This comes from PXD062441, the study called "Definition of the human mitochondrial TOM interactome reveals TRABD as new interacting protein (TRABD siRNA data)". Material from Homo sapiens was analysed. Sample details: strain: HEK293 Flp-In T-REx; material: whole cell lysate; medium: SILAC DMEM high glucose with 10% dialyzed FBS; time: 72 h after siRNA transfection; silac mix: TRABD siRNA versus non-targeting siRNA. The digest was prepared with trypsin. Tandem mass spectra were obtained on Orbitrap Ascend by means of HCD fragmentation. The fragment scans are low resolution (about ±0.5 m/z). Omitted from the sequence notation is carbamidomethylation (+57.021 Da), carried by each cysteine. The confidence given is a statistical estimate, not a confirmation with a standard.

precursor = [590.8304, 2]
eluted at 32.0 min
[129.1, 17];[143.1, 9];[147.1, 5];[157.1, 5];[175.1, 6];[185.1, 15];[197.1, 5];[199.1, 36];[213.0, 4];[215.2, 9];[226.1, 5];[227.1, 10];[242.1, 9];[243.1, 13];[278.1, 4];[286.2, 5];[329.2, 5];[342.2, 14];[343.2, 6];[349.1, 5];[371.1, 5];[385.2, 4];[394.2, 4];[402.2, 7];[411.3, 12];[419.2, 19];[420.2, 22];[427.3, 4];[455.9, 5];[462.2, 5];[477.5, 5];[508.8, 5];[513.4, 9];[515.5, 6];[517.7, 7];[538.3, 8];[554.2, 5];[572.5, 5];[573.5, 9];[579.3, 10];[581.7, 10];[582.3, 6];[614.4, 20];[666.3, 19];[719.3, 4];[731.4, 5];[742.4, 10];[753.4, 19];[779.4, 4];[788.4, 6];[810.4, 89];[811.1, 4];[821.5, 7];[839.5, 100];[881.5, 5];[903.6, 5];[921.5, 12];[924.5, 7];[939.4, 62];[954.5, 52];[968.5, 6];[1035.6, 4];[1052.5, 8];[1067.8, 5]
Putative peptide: LIDPQTQVTR(+10.01), probability 99%
Mods: a heavy SILAC label on R10 | Share of listed intensity explained: 41% | Backbone bonds with an ion: 8 of 9 | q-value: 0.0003 | Protein match: DCC-interacting protein 13-alpha (APPL1, Q9UKG1) | Taxon: Homo sapiens | Residues the ladder does not order: none
Explained peaks: y1 at 185.1, a2 at 199.1, b2 at 227.1, y2 at 286.2, b3 at 342.2, y3 at 385.2, a4 at 411.3, y7²⁺ at 420.2, y4 at 513.4, p-H2O²⁺ at 581.7, y5 at 614.4, y6 at 742.4, b7-NH3 at 779.4, y7-H2O at 821.5, y7 at 839.5, y8 at 954.5, a9 at 968.5